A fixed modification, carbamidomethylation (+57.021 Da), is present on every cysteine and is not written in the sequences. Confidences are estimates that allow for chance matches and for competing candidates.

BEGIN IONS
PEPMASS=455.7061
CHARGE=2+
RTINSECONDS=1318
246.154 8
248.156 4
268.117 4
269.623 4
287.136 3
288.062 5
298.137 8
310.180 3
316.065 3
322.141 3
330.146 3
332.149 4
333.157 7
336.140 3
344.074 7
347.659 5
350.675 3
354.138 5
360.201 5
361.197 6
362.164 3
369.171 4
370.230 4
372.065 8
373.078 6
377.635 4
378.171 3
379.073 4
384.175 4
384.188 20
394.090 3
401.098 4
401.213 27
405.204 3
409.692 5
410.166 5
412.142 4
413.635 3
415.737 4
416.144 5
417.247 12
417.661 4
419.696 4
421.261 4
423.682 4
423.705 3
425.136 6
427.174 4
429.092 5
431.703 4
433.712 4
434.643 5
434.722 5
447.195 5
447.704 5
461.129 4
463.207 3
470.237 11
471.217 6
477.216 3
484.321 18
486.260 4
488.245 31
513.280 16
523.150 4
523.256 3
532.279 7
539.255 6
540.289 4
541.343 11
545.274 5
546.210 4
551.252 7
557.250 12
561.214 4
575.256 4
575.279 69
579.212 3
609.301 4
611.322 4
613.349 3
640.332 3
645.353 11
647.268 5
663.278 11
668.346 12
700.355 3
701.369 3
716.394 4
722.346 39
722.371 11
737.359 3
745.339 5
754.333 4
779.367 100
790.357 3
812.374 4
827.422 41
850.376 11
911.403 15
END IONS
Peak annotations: y7 779.367, y5 575.279, y6 722.346, y4 488.245, y3 401.213, y3-17 384.188, y4-18 470.237, y4-17 471.217, precursor-17^2 447.195, FSS internal 322.141, y2-17 287.136, b3 336.140
Proposed sequence: MGFSSPER
P(correct): 99%
Other contenders: none
Modifications: none | Elemental formula: C38H59N11O13S | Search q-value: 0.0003 | Measured neutral mass: 909.398 Da | Order not fixed by the main ion series: P6-R8

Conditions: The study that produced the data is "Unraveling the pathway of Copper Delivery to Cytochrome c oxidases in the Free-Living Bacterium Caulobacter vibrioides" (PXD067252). Species sampled: Caulobacter vibrioides NA1000. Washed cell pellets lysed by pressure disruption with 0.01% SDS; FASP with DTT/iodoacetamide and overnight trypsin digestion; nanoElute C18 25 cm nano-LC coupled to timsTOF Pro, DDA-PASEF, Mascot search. Recorded for this sample: strain: NA1000; material: whole cells. The protein sample was treated with trypsin for digestion. Spectra were acquired on timsTOF Pro.